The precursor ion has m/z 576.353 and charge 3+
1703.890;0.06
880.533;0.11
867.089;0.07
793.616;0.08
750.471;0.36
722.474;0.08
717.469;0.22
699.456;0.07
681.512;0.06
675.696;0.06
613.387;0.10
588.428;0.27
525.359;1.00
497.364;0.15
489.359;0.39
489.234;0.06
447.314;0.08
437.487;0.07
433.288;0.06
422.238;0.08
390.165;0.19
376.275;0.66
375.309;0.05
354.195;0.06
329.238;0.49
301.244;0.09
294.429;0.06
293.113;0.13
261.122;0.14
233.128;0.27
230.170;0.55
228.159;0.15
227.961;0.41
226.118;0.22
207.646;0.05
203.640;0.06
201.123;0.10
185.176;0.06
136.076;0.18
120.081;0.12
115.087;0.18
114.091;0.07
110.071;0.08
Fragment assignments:
- 525.359: b3
- 376.275: y1
- 230.170: whole tag
- 329.238: b1
- 489.359: y2
- 750.471: b5
- 233.128: PY-CO internal
- 588.428: y3
- 226.118: PQ internal
- 717.469: y4
- 390.165: PYE internal
- 136.076: imm Y
- 497.364: a3
- 261.122: PY internal
- 293.113: YE internal
- 880.533: y5
- 301.244: a1
- 422.238: PVPQ internal
- 722.474: a5
- 699.456: y4-H2O
- 489.234: PYEV internal
Top hit: [+229.1629]-VPVPQPYEVIK[+229.1629]
How sure: firm, 99%
Modifications: a TMT 6/10/11-plex tag on the N-terminus and a TMT 6/10/11-plex tag on K11; Formula: C77[13C]8H137N15[15N]2O20; Bond coverage: 8 of 10; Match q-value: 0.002; From protein: LD27203p (Vajk4, Q7K0W4); Precursor neutral mass: 1726.037 Da; Stretches of unproven order: P2-V3, P4-Q5

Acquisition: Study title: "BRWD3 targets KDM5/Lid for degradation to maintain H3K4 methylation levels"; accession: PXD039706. Source organism: Drosophila melanogaster. Experimental condition: material: embryos; time: 18-24 h after egg laying; extract: anti-HA immunoprecipitation; mixed conditions: BRWD3-HA IP and Oregon-R control IP, 3 replicates each. The proteins were cleaved with trypsin. The fragmentation method was HCD, and the measurements were made on Orbitrap Fusion.